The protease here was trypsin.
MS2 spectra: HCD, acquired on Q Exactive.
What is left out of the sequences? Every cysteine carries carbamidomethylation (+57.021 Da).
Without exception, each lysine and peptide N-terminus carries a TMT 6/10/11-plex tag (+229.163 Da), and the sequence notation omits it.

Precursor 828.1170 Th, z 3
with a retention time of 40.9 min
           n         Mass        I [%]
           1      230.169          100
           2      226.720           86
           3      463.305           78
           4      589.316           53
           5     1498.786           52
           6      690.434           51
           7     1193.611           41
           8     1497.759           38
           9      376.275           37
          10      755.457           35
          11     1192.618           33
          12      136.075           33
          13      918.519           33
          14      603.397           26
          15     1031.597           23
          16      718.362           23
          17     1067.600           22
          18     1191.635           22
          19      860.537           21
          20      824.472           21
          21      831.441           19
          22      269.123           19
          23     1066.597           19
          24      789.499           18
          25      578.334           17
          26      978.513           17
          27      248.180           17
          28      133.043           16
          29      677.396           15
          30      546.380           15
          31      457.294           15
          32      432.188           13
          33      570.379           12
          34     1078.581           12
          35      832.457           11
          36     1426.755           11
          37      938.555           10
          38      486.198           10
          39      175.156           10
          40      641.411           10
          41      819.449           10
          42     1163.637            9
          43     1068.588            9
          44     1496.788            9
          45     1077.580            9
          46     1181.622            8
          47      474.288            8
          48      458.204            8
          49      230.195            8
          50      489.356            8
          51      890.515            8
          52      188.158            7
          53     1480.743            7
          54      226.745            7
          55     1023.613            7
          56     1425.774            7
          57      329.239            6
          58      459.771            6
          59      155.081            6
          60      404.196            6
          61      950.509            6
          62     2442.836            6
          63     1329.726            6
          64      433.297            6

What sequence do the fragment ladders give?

Precursor m/z 828.1170 at 3+ works out to 2481.329 Da neutral mass.

y series | from C-terminus | start H2O + H+ (19.018):
y1 376.275: +357.257 = K(+229.16)
y2 489.356: +113.081 = L/I
y3 546.380: +57.024 = G
y4 603.397: +57.017 = G
y5 690.434: +87.037 = S
y6 789.499: +99.065 = V
y7 860.537: +71.038 = A
y8 1023.613: +163.076 = Y
Subtracting the last y ion from MH+: 1458.72 = a gap (residues unknown)

Stepping through the b ions from the N-terminus, beginning from a proton (1.007):
b1 329.239: +328.232 = V with the terminal +229.16
b2 457.294: +128.055 = Q
b3 570.379: +113.085 = L/I
b4 641.411: +71.032 = A
b5 755.457: +114.046 = N
b6 918.519: +163.062 = Y
b7 1031.597: +113.078 = L/I
b8 1191.635: +160.038 = C(+57.02)

Given the precursor mass, the b ion at 1191.635 and the y ion at 1023.613 break bonds that are 268.10 apart: a gap consistent with H + M

Sequence with mass gaps: VQLANYLC<gap 268.10>YAVSGGLK. Leu and Ile weigh the same, so both are written L.

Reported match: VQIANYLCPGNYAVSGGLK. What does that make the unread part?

The gap of 268.10 is PGN, calculated 268.117.
Calculated mass 2481.346 Da; observed 2481.329 Da.

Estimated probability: 0.99
Fragment annotation: whole tag 230.169, y10-NH3++ 589.316, y5+ 690.434, y1+ 376.275, b5+ 755.457, Y immonium 136.075, b6+ 918.519, y4+ 603.397, b7+ 1031.597, b8+ 1191.635, y7+ 860.537, int. PGN 269.123, y6+ 789.499, C(cam) immonium 133.043, y3+ 546.380, b2+ 457.294, int. PGNY 432.188, b3+ 570.379, b4+ 641.411, a8+ 1163.637, y2+ 489.356, a6+ 890.515, y8+ 1023.613, b1+ 329.239